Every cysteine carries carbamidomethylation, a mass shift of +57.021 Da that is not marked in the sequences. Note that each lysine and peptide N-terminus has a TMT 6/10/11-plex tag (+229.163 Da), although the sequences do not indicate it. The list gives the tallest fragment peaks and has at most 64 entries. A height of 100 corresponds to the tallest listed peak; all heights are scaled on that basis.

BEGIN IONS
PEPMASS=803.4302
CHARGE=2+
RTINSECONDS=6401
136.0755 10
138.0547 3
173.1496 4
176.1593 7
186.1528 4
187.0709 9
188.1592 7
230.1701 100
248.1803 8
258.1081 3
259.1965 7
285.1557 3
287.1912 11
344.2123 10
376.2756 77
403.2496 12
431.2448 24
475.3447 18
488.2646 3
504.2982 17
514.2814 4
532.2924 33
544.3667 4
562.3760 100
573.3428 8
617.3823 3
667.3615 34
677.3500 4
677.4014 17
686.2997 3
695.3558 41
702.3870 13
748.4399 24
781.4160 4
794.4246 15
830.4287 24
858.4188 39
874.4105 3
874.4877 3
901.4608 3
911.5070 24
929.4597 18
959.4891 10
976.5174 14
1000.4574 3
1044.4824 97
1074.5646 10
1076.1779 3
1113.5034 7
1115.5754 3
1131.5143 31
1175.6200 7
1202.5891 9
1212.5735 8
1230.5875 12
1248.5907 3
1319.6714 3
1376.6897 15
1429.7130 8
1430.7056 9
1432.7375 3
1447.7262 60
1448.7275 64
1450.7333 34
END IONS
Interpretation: GGSTYYADSVK
How sure: very strong
Modified residues: only the fixed ones
Precursor error: +0.4 ppm
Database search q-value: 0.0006
Termini: one end was not made by the enzyme
Residues whose order the peaks leave open: none
Fragment assignments:
imm Y	136.0755
AD internal	187.0709
intact tag	230.1701
a(1)+	259.1965
b(1)+	287.1912
b(2)+	344.2123
y(1)+	376.2756
a(3)+	403.2496
b(3)+	431.2448
y(2)+	475.3447
a(4)+	504.2982
b(4)-H2O+	514.2814
b(4)+	532.2924
y(3)-H2O+	544.3667
y(3)+	562.3760
a(5)+	667.3615
b(5)-H2O+	677.3500
y(4)+	677.4014
b(5)+	695.3558
y(5)+	748.4399
prec-H2O++	794.4246
a(6)+	830.4287
b(6)+	858.4188
a(7)+	901.4608
y(6)+	911.5070
b(7)+	929.4597
b(8)+	1044.4824
y(7)+	1074.5646
b(9)-H2O+	1113.5034
b(9)+	1131.5143
y(8)+	1175.6200
a(10)+	1202.5891
b(10)-H2O+	1212.5735
b(10)+	1230.5875
y(10)+	1319.6714

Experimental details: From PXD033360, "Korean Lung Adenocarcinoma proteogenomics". Source species: Homo sapiens. Conditions of this sample: material: lung tissue; clinical group: never-smoker lung adenocarcinoma without EGFR or ALK alteration; extract: tryptic peptides, high-pH reversed-phase fraction, global proteome; fraction: 10. Protease for the digest: trypsin. Which instrument and fragmentation? Q Exactive and HCD.